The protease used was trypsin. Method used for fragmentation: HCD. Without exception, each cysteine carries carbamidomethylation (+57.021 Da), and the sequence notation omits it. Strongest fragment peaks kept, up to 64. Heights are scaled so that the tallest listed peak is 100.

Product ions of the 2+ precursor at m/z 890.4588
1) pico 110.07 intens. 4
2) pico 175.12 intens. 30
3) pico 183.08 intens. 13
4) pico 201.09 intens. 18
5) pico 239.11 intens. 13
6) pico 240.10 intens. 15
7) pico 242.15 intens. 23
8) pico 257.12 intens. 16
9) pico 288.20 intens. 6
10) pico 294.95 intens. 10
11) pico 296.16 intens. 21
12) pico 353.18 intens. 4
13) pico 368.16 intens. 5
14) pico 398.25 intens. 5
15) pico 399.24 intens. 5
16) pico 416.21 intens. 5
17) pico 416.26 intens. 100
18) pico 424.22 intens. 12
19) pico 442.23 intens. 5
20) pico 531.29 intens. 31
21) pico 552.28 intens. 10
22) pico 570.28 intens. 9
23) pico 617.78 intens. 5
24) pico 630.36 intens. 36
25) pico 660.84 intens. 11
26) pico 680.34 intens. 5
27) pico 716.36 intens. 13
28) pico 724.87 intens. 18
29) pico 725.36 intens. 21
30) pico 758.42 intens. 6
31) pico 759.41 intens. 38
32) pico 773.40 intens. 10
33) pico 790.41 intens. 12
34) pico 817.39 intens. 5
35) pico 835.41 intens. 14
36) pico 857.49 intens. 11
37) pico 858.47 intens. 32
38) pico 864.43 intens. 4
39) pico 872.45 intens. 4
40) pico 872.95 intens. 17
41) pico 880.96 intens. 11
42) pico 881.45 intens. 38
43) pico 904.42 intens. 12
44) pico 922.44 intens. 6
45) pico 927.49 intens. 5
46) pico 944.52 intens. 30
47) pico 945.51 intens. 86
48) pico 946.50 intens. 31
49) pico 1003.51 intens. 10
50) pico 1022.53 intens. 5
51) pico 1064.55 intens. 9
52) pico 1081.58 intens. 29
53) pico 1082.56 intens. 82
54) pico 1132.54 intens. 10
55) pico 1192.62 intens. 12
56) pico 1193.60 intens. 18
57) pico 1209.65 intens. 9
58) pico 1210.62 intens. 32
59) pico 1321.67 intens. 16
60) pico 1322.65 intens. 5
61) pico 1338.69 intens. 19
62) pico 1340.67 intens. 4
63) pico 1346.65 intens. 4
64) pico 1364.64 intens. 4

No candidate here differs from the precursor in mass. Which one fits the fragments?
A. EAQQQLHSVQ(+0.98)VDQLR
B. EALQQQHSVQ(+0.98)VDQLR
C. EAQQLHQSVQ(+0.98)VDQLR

The answer is B.

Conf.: near certain, 99%
Ions assigned: 416.26 y3 | 945.51 y8 | 1082.56 y9 | 881.45 precursor-H2O++ | 759.41 y6 | 630.36 y5 | 858.47 y7 | 1210.62 y10 | 531.29 y4 | 175.12 y1 | 242.15 LQ internal | 725.36 y12-NH3++ | 296.16 b3-H2O | 1338.69 y11 | 201.09 b2 | 724.87 y12-H2O++ | 1193.60 y10-NH3 | 1321.67 y11-NH3 | 257.12 QQ internal | 835.41 b7 | 183.08 b2-H2O | 424.22 b4-H2O | 1192.62 y10-H2O | 790.41 y13++ | 904.42 b8-H2O | 660.84 y11-H2O++ | 1132.54 b10-H2O | 1003.51 b9-H2O | 552.28 b5-H2O | 1064.55 y9-H2O | 570.28 b5 | 922.44 b8 | 288.20 y2 | 680.34 b6-H2O | 442.23 b4 | 399.24 y3-NH3 | 927.49 y8-H2O | 398.25 y3-H2O | 817.39 b7-H2O | 1364.64 b12 | 110.07 immonium H | 1346.65 b12-H2O